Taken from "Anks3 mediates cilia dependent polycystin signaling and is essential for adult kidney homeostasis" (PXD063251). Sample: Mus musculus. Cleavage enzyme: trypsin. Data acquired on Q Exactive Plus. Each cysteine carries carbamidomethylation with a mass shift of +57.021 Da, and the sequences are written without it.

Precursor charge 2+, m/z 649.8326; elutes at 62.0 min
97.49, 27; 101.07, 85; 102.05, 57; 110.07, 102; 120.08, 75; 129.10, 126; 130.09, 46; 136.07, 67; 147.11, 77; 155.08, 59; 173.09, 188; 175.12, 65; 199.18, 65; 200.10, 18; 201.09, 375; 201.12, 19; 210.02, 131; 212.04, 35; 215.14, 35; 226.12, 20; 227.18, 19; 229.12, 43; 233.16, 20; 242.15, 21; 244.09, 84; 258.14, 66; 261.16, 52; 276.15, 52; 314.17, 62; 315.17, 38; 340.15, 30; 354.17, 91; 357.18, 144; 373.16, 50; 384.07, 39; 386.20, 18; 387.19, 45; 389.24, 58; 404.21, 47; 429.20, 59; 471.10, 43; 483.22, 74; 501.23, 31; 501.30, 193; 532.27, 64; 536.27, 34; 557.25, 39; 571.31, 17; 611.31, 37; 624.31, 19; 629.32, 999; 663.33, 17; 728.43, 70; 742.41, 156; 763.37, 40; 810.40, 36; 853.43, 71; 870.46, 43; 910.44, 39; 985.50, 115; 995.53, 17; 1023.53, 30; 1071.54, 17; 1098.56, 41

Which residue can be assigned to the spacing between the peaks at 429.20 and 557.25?
The observed gap, 128.05, agrees with the residue mass of glutamine (Q), 128.06.

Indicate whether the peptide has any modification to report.
None to report.

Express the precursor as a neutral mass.
With 1.00728 as the proton mass, (m/z − 1.00728) × 2 = 1297.651 Da.

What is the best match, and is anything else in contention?
#1 AELDQLPGAQEK, probability 0.99

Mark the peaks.
| m/z | ion |
|---|---|
| 101.07 | immonium Q |
| 102.05 | immonium E |
| 129.10 | y1-H2O |
| 130.09 | y1-NH3 |
| 147.11 | y1 |
| 155.08 | internal-PG |
| 173.09 | a2 |
| 200.10 | internal-AQ |
| 201.09 | b2 |
| 201.12 | internal-LD-CO |
| 226.12 | internal-PGA |
| 229.12 | internal-LD |
| 242.15 | internal-QL |
| 244.09 | internal-DQ |
| 258.14 | y2-H2O |
| 276.15 | y2 |
| 314.17 | b3 |
| 315.17 | y6^2 |
| 354.17 | internal-PGAQ |
| 357.18 | internal-LDQ |
| 386.20 | y3-H2O |
| 387.19 | y3-NH3 |
| 404.21 | y3 |
| 429.20 | b4 |
| 483.22 | internal-PGAQE |
| 532.27 | y5 |
| 557.25 | b5 |
| 611.31 | y6-H2O |
| 629.32 | y6 |
| 742.41 | y7 |
| 853.43 | y8-NH3 |
| 870.46 | y8 |
| 985.50 | y9 |
| 1098.56 | y10 |

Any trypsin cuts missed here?
None.